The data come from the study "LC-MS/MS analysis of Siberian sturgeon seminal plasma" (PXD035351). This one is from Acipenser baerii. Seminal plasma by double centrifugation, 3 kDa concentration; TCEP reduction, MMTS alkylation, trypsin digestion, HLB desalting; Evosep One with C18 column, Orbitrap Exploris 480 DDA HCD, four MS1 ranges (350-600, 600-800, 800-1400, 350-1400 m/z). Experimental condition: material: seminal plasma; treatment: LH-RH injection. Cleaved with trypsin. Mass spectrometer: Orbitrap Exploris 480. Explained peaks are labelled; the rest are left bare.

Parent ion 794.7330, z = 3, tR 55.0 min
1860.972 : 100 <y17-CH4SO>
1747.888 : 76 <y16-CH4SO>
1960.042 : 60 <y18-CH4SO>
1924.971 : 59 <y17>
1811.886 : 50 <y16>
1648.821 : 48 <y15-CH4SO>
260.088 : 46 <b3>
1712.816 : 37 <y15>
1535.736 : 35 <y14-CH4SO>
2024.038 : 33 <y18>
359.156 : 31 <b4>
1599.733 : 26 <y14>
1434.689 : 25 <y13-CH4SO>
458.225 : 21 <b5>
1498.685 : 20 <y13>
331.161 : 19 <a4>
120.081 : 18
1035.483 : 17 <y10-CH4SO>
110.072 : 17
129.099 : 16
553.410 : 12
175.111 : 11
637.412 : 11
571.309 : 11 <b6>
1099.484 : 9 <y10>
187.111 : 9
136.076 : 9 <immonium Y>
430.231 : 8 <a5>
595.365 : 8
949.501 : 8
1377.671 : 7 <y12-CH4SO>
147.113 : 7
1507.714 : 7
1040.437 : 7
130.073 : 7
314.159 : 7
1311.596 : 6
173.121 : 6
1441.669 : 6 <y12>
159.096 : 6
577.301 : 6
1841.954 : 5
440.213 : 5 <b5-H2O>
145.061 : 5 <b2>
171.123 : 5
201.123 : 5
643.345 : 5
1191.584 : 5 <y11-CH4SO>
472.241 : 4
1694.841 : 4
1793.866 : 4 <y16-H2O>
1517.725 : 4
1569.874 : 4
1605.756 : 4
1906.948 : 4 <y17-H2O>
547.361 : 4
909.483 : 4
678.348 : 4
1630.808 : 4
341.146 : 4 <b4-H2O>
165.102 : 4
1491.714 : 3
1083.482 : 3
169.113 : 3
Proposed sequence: SGDVVIVLTGWRPGSGYTNTM[Oxidation]R
Match confidence: strong, 90%
Not ruled out: n/a
Calculated monoisotopic mass: 2381.1798 Da
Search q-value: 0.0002
Stretches of unproven order: S1-G2, W11-R12, P13-R22